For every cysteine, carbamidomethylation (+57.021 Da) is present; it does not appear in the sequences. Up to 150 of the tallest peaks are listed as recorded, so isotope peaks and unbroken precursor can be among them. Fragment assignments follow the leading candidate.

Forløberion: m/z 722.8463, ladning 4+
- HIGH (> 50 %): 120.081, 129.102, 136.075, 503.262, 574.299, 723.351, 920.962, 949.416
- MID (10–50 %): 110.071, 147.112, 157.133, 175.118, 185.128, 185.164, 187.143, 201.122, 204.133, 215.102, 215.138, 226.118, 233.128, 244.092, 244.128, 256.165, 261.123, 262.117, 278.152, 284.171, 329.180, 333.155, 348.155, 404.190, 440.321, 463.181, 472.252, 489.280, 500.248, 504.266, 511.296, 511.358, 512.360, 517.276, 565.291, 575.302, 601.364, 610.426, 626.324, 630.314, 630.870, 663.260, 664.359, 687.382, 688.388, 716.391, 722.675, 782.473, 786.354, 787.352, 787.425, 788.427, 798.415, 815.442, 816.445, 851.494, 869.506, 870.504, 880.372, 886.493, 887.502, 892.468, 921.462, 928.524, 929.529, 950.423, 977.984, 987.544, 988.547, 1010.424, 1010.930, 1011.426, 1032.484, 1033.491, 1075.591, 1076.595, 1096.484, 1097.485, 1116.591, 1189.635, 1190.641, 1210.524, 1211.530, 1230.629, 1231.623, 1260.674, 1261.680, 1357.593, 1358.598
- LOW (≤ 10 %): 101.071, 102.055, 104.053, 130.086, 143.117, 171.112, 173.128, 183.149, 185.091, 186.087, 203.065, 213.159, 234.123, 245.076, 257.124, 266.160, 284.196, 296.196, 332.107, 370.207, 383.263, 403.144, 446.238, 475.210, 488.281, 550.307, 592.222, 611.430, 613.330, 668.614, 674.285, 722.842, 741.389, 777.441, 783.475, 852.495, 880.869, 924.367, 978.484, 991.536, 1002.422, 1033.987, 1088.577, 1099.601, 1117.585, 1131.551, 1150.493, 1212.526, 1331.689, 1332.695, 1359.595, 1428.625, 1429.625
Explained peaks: 102.06 imm E, 110.07 imm H, 120.08 imm F, 129.10 y1-18, 130.09 y1-17, 136.08 imm Y, 147.11 y1, 266.16 y2-18, 284.17 y2, 284.20 int(VLA), 332.11 int(SDE), 333.16 int(AFN), 348.16 int(SPY), 383.26 int(VVLA), 403.14 int(SDEA), 440.32 b4, 463.18 int(PYSD), 475.21 y7(2+), 511.30 y4, 511.36 b5, 512.36 b5 iso1, 592.22 int(PYSDE), 610.43 b6, 611.43 b6 iso1, 626.32 y5, 663.26 int(PYSDEA), 722.84 prec(4+), 782.47 b8, 783.48 b8 iso1, 786.35 y6, 787.35 y6 iso1, 851.49 b9-18, 852.50 b9-18 iso1, 869.51 b9, 870.50 b9 iso1, 880.37 y14(2+), 880.87 y14(2+) iso1, 949.42 y7, 950.42 y7 iso1, 1010.42 y16(2+), 1010.93 y16(2+) iso1, 1011.43 y16(2+) iso2, 1096.48 y8, 1097.49 y8 iso1, 1210.52 y9, 1211.53 y9 iso1, 1212.53 y9 iso2, 1331.69 b13, 1332.70 b13 iso1, 1357.59 y10, 1358.60 y10 iso1, 1359.60 y10 iso2, 1428.63 y11, 1429.63 y11 iso1
Call: KVVLAVDGSPYSDEAFNFYCDNLHK
Probability correct: 0.99
PTMs: only the fixed ones
Formula: C130H190N32O41S
Precursor error: +2.6 ppm
Intensity explained: 38%
Backbone bonds with an ion: 17 of 24
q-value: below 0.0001
Protein match: Uncharacterized protein LOC116304096 (LOC116304096, A0A6P8IR66)
Location: 5-29
Measured neutral mass: 2887.356 Da
Order not fixed by the main ion series: K1-L4, D7-G8, P10-Y11, S12-D13, N22-L23

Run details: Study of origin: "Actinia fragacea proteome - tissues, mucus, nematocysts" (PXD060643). Derived from Actinia fragacea. The digest was prepared with trypsin. Mass spectrometer used: Q Exactive HF.